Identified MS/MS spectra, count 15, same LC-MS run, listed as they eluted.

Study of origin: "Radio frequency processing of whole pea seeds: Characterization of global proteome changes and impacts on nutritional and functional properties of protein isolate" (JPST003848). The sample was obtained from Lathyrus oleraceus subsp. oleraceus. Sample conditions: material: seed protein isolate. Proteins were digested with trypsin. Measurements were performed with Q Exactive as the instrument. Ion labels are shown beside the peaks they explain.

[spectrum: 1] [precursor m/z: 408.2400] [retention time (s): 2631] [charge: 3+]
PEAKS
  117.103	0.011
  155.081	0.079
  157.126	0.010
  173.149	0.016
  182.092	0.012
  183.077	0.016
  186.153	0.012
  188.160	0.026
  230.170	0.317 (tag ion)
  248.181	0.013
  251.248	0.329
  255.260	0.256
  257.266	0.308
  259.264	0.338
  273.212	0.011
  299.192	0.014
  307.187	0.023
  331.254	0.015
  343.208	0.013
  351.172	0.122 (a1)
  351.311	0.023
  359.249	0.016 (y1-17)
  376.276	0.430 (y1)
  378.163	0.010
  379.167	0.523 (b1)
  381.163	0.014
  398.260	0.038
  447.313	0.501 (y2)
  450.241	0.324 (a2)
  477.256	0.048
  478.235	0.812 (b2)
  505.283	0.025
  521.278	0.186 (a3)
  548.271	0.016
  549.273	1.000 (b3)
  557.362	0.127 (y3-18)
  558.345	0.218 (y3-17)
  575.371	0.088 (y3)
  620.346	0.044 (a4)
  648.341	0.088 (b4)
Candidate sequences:
- [+229.1629]-C[+45.9877]VAVQAK[+229.1629] (highly likely)

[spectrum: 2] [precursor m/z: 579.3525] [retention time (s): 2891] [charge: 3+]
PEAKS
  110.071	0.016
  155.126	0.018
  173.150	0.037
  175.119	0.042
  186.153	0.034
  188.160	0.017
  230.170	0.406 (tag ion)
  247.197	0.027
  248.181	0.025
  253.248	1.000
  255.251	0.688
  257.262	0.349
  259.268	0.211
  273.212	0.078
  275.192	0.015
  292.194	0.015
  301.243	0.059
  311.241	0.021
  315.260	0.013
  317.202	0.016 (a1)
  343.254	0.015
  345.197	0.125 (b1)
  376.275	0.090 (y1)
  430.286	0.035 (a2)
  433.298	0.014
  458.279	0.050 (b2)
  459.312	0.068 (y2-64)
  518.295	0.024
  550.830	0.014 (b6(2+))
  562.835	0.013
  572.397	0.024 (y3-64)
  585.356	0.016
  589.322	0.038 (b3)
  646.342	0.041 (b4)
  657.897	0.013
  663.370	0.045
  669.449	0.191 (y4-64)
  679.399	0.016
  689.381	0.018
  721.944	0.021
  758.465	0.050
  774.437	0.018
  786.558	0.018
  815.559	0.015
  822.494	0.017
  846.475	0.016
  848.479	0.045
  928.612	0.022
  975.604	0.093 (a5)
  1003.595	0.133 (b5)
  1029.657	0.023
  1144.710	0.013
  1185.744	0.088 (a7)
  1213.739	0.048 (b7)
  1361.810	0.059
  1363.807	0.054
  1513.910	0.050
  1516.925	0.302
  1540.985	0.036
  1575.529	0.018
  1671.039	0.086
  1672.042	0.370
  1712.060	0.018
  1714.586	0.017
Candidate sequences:
- [TMT6plex]-DLMGK[TMT6plex]PLM[Oxidation]K[TMT6plex] (highly likely)
Bond coverage: 8 of 8
Stretches of unproven order: none

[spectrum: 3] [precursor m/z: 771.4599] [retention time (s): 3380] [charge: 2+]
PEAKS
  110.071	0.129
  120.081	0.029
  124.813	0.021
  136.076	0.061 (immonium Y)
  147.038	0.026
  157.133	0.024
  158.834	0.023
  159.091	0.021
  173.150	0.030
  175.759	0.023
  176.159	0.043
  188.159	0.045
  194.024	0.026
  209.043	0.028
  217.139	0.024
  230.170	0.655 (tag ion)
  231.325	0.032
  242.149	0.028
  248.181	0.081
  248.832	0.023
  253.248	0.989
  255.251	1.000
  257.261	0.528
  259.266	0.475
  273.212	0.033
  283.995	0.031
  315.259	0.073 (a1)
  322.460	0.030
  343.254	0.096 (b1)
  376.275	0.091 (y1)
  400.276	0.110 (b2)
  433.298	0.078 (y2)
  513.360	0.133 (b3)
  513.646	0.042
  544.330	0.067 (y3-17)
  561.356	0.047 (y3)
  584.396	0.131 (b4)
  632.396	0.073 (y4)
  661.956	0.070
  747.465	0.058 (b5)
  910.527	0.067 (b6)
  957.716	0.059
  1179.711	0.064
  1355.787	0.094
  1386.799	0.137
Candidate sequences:
- [TMT6plex]-LGLAYYAQGK[TMT6plex] (almost certain)
Bond coverage: 9 of 9
Protein: Uncharacterized protein (KIW84_061176, A0A9D4W4Q5)
Stretches of unproven order: none

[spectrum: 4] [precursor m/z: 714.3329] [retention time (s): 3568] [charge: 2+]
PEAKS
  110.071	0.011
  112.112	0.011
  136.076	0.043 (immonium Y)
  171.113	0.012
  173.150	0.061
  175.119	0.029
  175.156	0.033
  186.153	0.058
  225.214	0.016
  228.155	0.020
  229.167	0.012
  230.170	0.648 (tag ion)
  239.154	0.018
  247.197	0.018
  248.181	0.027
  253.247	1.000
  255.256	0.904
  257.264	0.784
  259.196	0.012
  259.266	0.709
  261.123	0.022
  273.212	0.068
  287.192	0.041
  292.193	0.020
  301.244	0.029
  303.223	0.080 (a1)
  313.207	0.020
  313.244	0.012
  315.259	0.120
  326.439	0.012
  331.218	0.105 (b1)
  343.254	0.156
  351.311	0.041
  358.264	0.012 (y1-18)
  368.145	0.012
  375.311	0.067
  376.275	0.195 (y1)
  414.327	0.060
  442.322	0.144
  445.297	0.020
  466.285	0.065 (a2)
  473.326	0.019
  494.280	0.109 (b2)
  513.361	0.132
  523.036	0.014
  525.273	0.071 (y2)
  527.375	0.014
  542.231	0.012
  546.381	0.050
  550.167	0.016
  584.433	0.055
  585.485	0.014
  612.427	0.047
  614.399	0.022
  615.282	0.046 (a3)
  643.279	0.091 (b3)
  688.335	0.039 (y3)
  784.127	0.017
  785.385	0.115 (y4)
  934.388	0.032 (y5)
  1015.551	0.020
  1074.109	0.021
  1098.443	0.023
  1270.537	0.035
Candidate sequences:
- [+229.1629]-TYC[+45.9877]PYC[+45.9877]K[+229.1629] (highly likely)
Protein: Glutaredoxin-C4 (KIW84_013931, A0A9D5GYG8)

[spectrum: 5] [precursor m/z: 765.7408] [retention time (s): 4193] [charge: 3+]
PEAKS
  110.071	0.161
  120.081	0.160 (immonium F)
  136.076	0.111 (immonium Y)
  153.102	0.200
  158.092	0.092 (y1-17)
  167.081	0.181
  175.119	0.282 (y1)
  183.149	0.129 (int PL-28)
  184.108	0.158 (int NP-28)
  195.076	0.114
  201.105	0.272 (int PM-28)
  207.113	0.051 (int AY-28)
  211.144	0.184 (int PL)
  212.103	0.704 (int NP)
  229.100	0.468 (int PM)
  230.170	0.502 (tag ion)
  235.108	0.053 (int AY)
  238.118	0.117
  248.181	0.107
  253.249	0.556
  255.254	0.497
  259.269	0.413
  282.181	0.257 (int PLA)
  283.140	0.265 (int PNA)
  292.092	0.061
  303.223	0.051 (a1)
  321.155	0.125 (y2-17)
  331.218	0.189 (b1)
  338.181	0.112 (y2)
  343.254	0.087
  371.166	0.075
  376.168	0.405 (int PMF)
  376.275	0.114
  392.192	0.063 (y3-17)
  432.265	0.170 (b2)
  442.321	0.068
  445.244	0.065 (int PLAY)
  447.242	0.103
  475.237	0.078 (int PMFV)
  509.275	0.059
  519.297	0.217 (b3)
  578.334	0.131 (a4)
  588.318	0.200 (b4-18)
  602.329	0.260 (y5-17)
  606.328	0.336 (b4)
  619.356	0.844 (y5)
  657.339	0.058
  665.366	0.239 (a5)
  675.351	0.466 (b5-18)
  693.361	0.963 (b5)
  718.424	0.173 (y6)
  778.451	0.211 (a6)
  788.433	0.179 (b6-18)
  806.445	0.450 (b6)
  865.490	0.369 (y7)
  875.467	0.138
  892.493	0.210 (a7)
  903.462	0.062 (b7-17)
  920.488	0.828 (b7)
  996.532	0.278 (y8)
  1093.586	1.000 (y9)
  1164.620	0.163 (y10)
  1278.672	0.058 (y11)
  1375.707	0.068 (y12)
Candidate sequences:
- [TMT6plex]-TTSSSLNPNAPMFVPLAYR (almost certain)
Bond coverage: 16 of 18
Protein: Uncharacterized protein (KIW84_021014, A0A9D4Y792)
Stretches of unproven order: P15-A17

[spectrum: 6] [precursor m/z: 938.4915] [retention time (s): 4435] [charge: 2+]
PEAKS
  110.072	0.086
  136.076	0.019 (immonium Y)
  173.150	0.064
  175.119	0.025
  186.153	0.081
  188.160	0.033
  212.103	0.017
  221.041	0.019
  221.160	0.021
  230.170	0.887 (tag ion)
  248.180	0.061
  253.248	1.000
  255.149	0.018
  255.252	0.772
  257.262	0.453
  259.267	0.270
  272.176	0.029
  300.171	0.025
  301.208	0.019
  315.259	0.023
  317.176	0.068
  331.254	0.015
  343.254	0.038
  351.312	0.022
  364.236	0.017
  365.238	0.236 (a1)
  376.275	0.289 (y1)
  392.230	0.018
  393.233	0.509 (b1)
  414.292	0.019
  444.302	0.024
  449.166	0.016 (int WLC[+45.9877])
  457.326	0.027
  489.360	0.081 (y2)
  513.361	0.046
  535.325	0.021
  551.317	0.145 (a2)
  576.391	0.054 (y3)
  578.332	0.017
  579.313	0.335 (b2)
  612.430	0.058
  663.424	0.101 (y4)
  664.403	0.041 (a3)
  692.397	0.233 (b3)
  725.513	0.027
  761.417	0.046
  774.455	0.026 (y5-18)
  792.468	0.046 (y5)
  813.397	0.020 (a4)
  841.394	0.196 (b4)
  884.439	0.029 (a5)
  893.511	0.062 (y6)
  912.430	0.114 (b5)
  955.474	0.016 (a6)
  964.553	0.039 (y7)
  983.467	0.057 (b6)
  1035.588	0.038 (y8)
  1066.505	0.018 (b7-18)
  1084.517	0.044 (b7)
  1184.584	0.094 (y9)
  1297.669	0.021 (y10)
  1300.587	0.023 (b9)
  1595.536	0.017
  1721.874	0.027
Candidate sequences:
- [+229.1629]-YWLC[+45.9877]AATESSIK[+229.1629] (highly likely)
Protein: Guanine nucleotide-binding protein subunit beta (KIW84_070133, A0A9D4VEV3)

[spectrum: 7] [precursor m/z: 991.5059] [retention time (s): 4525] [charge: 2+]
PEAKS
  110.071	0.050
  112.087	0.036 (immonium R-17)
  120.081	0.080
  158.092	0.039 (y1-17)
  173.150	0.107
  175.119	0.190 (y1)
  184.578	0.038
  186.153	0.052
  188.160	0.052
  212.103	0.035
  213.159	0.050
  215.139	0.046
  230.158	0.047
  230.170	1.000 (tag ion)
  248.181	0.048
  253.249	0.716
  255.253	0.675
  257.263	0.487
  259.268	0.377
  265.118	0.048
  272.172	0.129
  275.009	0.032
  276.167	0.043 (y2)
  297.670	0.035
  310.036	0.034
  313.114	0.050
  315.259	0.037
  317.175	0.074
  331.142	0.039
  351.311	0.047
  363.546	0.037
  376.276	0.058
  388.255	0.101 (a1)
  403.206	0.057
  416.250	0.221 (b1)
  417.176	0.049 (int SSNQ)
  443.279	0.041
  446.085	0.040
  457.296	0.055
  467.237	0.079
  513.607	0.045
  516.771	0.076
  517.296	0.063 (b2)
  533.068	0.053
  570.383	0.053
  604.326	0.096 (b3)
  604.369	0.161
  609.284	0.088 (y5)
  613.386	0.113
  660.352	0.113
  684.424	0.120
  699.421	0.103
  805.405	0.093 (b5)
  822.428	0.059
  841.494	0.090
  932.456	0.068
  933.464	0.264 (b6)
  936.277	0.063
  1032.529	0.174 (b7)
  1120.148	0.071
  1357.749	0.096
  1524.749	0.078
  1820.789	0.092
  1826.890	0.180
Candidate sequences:
- [+229.1629]-WTSSNQVLVEIAC[+45.9877]TR (highly likely)
Protein: Annexin (KIW84_022274, A0A9D4YC37)

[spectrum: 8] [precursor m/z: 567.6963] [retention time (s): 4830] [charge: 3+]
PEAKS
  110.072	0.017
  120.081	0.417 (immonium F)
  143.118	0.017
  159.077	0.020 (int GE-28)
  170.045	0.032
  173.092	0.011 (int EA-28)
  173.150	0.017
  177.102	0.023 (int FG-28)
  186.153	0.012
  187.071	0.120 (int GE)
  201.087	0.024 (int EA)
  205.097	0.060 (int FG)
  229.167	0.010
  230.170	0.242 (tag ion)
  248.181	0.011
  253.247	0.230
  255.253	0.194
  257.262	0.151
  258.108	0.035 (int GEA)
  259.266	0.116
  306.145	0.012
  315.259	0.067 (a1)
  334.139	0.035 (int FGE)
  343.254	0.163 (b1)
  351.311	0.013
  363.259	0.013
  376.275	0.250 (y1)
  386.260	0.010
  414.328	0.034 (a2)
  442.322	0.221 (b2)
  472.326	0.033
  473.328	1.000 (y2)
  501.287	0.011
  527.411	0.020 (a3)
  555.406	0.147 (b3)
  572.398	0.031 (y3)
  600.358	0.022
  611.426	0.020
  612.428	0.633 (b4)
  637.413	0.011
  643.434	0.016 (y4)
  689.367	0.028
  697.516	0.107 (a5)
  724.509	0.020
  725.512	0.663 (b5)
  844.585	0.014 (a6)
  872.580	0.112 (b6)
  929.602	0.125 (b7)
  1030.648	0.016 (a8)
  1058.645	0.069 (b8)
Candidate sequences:
- [TMT6plex]-IVIGLFGEAVPK[TMT6plex] (almost certain)
Bond coverage: 11 of 11
Protein: Peptidyl-prolyl cis-trans isomerase (KIW84_064279, A0A9D4WB51)
Stretches of unproven order: none

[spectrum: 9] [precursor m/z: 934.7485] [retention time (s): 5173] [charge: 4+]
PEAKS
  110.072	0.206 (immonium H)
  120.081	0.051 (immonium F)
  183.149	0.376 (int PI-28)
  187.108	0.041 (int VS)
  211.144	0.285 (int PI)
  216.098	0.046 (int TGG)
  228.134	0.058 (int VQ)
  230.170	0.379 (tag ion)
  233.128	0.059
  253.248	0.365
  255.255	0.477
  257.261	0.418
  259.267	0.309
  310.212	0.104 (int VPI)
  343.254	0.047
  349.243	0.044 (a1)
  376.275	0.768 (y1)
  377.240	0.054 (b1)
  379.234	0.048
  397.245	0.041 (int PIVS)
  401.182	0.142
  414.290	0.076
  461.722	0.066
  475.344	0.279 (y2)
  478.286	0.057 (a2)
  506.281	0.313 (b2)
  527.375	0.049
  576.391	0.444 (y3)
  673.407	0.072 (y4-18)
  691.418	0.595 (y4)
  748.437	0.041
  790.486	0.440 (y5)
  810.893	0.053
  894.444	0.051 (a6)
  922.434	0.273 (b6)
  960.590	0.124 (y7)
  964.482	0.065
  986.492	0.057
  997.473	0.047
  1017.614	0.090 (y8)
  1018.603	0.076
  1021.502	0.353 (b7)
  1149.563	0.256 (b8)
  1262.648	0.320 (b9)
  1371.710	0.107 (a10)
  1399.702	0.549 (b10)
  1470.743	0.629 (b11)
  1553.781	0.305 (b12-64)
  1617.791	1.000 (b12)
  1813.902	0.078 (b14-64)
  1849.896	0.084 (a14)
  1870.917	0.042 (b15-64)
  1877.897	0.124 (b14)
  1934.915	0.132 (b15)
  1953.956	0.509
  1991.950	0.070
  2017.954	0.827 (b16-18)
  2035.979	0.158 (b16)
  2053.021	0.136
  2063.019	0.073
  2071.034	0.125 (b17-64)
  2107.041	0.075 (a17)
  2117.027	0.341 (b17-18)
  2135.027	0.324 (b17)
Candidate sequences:
- [+229.1629]-FEPC[+45.9877]GLVQLHAM[+15.9949]PYGTVPIVSSTGGLVDTVK[+229.1629] (highly likely)

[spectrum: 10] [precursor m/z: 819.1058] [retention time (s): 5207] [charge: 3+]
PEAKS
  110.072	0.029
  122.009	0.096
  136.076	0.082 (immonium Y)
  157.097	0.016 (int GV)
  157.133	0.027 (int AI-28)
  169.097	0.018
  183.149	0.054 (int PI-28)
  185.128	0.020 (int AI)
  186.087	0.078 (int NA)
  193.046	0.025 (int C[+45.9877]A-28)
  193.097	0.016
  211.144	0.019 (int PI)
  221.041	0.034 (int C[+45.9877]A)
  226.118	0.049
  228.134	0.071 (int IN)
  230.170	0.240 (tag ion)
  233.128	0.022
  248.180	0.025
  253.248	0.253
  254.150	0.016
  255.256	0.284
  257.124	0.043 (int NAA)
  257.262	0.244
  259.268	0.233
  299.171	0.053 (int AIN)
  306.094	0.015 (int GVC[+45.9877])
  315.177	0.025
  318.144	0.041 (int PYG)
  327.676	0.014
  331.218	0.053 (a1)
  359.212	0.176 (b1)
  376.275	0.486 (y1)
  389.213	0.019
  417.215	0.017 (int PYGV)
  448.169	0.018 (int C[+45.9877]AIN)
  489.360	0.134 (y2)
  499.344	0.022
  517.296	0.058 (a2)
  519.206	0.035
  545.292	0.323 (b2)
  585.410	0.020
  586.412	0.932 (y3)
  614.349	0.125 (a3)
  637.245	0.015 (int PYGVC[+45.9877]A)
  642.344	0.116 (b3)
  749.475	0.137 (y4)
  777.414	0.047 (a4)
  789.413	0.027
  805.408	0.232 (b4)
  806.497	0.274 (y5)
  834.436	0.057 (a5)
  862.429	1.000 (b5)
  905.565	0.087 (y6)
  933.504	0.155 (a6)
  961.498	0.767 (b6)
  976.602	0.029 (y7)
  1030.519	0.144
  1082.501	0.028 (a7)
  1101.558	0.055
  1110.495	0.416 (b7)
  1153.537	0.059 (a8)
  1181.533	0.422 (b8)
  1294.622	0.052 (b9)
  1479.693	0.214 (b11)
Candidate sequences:
- [+229.1629]-EWPYGVC[+45.9877]AINAAVGYPIK[+229.1629] (highly likely)
Protein: Uncharacterized protein (KIW84_071809, A0A9D4VK09)

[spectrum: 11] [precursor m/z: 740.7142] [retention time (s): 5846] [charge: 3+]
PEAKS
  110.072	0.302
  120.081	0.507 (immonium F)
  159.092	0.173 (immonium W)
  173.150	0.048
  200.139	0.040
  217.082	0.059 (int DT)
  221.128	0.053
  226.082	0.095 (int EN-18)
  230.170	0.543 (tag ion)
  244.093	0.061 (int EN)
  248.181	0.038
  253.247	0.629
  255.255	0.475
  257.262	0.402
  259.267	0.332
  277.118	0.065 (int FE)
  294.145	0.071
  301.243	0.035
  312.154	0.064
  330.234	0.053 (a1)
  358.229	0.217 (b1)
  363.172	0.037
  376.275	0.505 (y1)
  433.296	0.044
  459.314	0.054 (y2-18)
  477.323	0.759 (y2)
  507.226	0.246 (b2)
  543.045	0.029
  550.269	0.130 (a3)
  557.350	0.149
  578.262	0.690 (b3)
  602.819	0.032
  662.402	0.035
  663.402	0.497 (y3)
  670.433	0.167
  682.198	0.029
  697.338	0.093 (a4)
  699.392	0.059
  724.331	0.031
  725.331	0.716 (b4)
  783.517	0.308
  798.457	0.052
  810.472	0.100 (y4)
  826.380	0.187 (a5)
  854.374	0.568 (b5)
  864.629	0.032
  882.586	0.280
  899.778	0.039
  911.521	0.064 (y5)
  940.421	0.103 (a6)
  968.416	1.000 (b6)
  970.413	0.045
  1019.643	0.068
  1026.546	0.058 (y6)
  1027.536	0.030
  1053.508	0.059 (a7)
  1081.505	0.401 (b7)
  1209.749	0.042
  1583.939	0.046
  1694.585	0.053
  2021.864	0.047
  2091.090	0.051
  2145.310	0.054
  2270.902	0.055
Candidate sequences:
- [+229.1629]-QC[+45.9877]AFENLLDTFWTK[+229.1629] (highly likely)
Protein: peptide-methionine (S)-S-oxide reductase (KIW84_020300, A0A9D4Y6R3)

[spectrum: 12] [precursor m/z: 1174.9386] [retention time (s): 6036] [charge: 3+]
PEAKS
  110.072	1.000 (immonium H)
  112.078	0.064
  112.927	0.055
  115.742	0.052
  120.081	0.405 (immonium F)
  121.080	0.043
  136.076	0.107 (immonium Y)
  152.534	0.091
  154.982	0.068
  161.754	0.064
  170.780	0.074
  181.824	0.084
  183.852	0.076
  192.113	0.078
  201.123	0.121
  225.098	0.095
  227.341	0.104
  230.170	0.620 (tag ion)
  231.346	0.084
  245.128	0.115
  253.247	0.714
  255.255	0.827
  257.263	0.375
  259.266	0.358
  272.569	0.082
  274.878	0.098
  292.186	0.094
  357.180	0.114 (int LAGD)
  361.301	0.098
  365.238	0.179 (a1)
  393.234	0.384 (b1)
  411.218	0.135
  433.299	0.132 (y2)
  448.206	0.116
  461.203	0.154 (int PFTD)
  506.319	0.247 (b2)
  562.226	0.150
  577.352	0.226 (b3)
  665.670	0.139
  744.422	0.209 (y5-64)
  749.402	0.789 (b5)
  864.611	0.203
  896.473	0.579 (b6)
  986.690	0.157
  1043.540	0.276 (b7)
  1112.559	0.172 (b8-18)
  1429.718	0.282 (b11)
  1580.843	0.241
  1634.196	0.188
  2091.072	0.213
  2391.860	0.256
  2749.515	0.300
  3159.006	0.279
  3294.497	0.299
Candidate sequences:
- [TMT6plex]-YLAGDFFSLADLSHLPFTDYIVNNM[Oxidation]GK[TMT6plex] (highly likely)
Bond coverage: 8 of 26
Protein: glutathione transferase (KIW84_020470, A0A9D4Y5S3)
Stretches of unproven order: G4-D5, S8-D11, L12-M25, G26-K27

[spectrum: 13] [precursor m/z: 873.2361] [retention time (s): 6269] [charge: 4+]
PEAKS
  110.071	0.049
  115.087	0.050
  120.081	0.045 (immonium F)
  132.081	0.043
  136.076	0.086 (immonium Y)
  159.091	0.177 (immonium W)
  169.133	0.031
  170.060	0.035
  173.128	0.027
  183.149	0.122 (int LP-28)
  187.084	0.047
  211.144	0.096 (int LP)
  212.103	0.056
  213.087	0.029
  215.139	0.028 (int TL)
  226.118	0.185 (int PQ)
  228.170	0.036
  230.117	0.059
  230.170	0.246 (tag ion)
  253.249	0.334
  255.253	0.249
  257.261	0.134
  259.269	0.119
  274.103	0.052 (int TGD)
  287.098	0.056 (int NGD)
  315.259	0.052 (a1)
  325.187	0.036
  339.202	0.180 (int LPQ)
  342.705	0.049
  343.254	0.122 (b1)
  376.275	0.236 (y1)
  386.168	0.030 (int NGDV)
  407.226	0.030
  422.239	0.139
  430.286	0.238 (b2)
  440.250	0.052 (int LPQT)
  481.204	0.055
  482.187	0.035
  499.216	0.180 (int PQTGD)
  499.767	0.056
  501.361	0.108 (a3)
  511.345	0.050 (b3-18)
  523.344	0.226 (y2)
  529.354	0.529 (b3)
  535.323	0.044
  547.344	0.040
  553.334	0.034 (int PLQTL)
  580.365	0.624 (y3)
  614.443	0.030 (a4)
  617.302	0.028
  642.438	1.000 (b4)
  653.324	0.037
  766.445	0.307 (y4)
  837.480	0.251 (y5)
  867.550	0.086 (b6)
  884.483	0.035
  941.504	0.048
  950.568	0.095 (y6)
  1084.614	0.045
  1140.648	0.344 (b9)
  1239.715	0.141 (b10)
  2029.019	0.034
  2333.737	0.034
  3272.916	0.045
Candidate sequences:
- [TMT6plex]-ISVLPQTGDVPLQTLYSLNGDVIAWGFK[TMT6plex] (highly likely)
Bond coverage: 13 of 27
Protein: DUF642 domain-containing protein (KIW84_055842, A0A9D4WXS4)
Stretches of unproven order: P5-Q6, T7-D9, P11-V22

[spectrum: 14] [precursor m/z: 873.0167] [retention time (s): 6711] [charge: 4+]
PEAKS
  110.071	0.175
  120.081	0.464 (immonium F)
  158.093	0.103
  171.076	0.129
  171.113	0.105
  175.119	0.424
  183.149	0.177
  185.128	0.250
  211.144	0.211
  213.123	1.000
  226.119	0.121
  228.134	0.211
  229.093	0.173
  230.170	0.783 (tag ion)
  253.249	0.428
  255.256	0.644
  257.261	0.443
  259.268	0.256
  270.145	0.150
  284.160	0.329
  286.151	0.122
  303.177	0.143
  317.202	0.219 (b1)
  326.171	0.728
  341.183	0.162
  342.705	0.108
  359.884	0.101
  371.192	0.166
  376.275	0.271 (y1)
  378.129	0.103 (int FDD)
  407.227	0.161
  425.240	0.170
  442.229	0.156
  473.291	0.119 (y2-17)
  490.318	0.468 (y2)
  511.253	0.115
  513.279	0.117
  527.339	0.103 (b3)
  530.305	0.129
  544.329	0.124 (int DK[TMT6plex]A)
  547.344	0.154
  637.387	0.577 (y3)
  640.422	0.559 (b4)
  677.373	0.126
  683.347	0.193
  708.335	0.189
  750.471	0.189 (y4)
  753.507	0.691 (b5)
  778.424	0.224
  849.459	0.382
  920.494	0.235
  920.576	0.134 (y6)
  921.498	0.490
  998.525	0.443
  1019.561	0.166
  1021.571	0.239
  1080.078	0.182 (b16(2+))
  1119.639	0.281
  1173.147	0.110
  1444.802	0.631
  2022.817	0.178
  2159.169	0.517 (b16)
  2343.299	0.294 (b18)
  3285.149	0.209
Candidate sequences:
- [TMT6plex]-SPLLIFDDADVDK[TMT6plex]AAELALIGILFNK[TMT6plex] (highly likely)
Bond coverage: 11 of 25
Protein: Aldehyde dehydrogenase 1 (KIW84_011059, A0A9D4YQ55)
Stretches of unproven order: P2-L3, F6-E16, L17-A18, G21-I22

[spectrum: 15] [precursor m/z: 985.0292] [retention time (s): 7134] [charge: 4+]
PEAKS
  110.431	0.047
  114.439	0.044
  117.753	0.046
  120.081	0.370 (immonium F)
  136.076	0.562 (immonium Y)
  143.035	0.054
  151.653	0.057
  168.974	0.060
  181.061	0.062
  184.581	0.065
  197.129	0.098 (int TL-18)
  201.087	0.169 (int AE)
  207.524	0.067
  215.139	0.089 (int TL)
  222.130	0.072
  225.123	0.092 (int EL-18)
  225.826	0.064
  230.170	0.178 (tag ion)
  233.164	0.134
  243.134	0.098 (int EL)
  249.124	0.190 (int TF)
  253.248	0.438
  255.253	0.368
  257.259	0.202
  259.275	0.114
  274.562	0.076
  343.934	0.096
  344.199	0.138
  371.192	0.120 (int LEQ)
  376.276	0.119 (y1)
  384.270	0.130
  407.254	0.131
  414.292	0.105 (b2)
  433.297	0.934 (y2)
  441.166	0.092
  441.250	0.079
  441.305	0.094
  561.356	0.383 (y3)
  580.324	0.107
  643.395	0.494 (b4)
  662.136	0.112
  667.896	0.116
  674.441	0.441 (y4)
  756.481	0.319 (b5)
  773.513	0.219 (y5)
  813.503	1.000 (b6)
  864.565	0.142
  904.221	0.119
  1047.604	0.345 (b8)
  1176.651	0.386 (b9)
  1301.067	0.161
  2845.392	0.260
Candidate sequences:
- [TMT6plex]-ALQTLGYAELTFEDFFTLFLEQLEDVIQGK[TMT6plex] (highly likely)
Bond coverage: 11 of 29
Protein: Ubiquitin thioesterase (KIW84_015555, A0A9D5BR48)
Stretches of unproven order: A1-L2, Q3-T4, Y7-A8, L10-D25